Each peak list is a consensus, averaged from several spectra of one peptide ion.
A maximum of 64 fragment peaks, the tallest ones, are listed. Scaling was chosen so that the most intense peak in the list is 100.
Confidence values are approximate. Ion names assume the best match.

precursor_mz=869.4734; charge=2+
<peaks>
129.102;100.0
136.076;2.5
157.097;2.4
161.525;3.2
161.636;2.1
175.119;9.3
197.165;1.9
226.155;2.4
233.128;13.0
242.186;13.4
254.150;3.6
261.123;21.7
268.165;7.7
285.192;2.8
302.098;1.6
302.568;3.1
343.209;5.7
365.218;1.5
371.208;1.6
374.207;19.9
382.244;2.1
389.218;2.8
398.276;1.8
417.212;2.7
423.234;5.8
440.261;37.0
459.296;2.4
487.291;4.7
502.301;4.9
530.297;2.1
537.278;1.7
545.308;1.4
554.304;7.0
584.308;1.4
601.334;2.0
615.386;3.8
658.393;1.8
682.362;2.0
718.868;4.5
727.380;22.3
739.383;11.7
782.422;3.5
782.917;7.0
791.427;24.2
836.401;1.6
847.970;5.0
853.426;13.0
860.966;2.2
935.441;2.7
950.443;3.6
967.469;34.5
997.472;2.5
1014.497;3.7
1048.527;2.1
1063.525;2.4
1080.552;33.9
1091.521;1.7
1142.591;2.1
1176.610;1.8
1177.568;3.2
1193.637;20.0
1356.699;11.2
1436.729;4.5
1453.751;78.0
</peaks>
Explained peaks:
129.102 a1
136.076 imm(Y)
157.097 b1
175.119 y1
226.155 internal-KP
233.128 internal-PY-CO
261.123 internal-PY
268.165 b2-NH3
285.192 b2
343.209 y3
365.218 b3-NH3
374.207 internal-PYL
382.244 b3
389.218 internal-KPY
423.234 y4-NH3
440.261 y4
487.291 internal-PYLL
502.301 internal-KPYL
537.278 y5-NH3
545.308 b4
554.304 y5
584.308 b10-NH3(2+)
601.334 internal-PYLLN
658.393 b5
682.362 y6
718.868 y13-NH3(2+)
727.380 y13(2+)
739.383 y7
782.422 b14(2+)
782.917 y14-NH3(2+)
791.427 y14(2+)
836.401 y8-NH3
853.426 y8
860.966 precursor-NH3(2+)
950.443 y9-NH3
967.469 y9
1063.525 y10-NH3
1080.552 y10
1176.610 y11-NH3
1193.637 y11
1356.699 y12
1436.729 y13-NH3
1453.751 y13
Candidates, best first:
1. (+43.01)-IKPYLLNNGQNPPAR [firm]
Modified residues: carbamylation on the N-terminus | Theoretical neutral mass: 1736.9322 Da | Intensity explained: 89% | Protein: Succinate dehydrogenase iron-sulfur subunit (sdhB, P07014) | Position in protein: 117-131 | Protein's organism: Escherichia coli | Order taken from the database: P13-A14

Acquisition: Biological source: Escherichia coli. Precursors were fragmented using HCD.